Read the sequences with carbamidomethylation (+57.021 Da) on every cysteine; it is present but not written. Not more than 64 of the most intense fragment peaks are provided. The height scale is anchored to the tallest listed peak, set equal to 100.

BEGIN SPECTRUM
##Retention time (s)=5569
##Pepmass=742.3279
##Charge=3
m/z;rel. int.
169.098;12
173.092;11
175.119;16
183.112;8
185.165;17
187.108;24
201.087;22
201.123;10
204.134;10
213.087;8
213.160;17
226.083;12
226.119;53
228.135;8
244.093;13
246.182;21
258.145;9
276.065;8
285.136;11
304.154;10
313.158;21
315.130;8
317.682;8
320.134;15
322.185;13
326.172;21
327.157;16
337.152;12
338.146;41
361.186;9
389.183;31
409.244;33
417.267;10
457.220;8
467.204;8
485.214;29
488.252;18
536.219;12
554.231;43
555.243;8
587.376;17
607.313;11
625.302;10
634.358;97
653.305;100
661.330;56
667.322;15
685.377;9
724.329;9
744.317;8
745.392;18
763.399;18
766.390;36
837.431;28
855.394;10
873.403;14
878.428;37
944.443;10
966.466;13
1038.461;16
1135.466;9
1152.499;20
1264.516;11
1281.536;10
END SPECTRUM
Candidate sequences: no reliable match

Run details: The study covers Caenorhabditis elegans and Homo sapiens. Protease used: trypsin. Spectra were acquired by HCD fragmentation; the instrument was Q Exactive HF.